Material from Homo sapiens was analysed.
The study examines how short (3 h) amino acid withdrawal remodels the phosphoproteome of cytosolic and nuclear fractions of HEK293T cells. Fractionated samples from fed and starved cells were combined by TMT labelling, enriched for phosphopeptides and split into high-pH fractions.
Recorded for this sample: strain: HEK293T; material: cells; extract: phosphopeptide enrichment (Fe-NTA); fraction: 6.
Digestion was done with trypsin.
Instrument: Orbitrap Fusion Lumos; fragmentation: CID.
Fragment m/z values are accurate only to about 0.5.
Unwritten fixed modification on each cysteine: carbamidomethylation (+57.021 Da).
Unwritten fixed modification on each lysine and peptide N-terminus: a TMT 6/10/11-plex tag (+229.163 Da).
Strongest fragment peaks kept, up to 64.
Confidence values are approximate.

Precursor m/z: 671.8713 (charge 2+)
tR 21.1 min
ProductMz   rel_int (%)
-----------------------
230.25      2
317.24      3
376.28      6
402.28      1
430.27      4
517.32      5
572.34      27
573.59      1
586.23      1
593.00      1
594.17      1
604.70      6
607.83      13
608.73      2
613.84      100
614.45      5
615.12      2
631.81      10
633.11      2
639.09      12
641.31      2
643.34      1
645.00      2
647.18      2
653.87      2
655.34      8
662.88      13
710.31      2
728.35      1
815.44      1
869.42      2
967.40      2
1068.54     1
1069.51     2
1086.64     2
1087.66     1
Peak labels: y3 572.34; prec-H2O(2+) 662.88; y1 376.28; b3 517.32; b2 430.27; b1 317.24; b7-H3PO4 869.42; y6-H3PO4 815.44
Candidate: SLSSS(+79.97)PVK (prob. 85%); else SISSPVS(+79.97)K (prob. 10%)
The evidence is split between these peptides.
Calculated monoisotopic mass: 1341.7311 Da | Mass error: -2.3 ppm | Bonds covered: 5 of 7 | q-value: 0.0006 | Protein's organism: Homo sapiens | Measured neutral mass: 1341.728 Da | Residues the ladder does not order: S4-S5, P6-V7